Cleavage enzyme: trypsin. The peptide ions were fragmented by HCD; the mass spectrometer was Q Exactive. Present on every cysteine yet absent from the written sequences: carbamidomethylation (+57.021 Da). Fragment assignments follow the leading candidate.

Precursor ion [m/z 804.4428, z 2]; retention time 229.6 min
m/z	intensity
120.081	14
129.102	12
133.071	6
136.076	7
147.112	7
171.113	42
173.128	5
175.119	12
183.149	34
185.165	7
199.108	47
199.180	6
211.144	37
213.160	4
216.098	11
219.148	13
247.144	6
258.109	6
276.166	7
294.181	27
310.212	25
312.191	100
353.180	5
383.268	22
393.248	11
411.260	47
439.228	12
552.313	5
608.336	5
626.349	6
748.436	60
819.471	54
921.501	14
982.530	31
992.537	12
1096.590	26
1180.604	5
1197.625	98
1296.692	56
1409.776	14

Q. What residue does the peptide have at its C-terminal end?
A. R = arginine.

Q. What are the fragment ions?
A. 175.119 = y1 +R, 276.166 = y2 +T, 439.228 = y3 +Y, 552.313 = y4 +L, 748.436 = y6 +PV, 819.471 = y7 +A, 982.530 = y8 +Y, 1197.625 = y10 +TN, 1296.692 = y11 +V, 1409.776 = y12 +I, 199.108 = b2 +TP, 312.191 = b3 +I, 411.260 = b4 +V, 626.349 = b6 +TN, 1180.604 = y10-NH3, 294.181 = b3-H2O, 393.248 = b4-H2O, 608.336 = b6-H2O, 171.113 = a2, 183.149 = PI-CO internal, 185.165 = IV-CO internal, 211.144 = PI internal, 213.160 = IV internal, 216.098 = TN internal, 310.212 = PIV internal, 136.076 = immonium Y

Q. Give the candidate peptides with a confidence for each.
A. TPIVTNYAPVLYTR
Confidence: 0.99

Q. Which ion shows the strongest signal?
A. Peak m/z 312.191 -> b3: the first 3 residues (TPI), charge 1+.

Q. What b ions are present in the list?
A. b2, b3, b4 and b6.

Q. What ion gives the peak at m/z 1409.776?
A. m/z 1409.776 is identified as y12, representing the last 12 residues (IVTNYAPVLYTR), charge 1+.